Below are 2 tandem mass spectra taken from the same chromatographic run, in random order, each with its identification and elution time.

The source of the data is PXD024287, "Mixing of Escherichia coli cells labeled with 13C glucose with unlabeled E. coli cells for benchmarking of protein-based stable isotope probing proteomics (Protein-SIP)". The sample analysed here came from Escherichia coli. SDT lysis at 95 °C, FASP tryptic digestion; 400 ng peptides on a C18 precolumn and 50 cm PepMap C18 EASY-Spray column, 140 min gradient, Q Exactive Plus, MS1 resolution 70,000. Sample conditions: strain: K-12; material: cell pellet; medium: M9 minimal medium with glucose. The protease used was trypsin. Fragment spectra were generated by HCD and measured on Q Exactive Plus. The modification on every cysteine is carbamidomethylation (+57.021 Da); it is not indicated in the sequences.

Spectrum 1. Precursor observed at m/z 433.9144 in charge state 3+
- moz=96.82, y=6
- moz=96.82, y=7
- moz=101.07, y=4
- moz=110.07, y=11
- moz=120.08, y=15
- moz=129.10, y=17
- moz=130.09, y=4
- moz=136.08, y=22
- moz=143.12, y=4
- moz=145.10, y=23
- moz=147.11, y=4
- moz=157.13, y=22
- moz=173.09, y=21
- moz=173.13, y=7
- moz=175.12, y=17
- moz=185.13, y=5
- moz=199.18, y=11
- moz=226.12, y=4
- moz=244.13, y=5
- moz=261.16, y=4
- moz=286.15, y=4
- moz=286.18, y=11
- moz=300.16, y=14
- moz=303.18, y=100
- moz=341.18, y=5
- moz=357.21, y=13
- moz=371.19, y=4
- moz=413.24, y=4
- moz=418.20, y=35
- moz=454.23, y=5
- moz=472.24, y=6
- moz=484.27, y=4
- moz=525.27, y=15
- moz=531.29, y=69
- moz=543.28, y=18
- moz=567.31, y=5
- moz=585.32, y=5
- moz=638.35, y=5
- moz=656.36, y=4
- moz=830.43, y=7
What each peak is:
303.18,y2
531.29,y4
418.20,y3
145.10,a2
157.13,int(AL-CO)
173.09,b2
175.12,y1
300.16,int(AID)
357.21,b4
286.18,b3
830.43,y7
185.13,int(AL)
585.32,b6
638.35,b7-H2O
101.07,Q immonium
286.15,y2-NH3
413.24,int(LAID)
371.19,int(AIDA)
656.36,b7
Shortlist:
#1 TALAIDAIIN[Deamidated]QR	high, 99%
Retention time: 87.9 min

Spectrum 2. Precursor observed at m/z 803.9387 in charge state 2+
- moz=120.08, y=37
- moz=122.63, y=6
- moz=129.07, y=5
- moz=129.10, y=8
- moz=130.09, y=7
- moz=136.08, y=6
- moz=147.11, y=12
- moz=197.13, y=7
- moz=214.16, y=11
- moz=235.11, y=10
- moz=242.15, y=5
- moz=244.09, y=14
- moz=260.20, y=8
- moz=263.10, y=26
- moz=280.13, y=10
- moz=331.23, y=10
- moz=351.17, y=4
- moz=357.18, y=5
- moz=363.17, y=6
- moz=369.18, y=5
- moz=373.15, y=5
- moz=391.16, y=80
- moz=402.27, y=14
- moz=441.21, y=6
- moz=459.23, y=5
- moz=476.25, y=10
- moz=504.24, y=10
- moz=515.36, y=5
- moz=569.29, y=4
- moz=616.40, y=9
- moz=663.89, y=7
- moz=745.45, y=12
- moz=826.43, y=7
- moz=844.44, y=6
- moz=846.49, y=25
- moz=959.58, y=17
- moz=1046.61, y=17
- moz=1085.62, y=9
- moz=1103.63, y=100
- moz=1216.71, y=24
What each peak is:
1103.63,y11
391.16,b3
120.08,F immonium
263.10,b2
846.49,y8
1216.71,y12
959.58,y9
1046.61,y10
244.09,int(N[Deamidated]Q)
402.27,y4
147.11,y1
745.45,y7
214.16,int(QI-CO)
235.11,a2
476.25,a4
331.23,y3
504.24,b4
616.40,y6
1085.62,y11-H2O
129.10,y1-H2O
260.20,y2
130.09,y1-NH3
663.89,y13-H2O^2
363.17,a3
373.15,b3-H2O
242.15,int(QI)
357.18,int(N[Deamidated]QI)
515.36,y5
Shortlist:
#1 FN[Deamidated]QIGSLTETLAAIK	high, 98%
Retention time: 101.4 min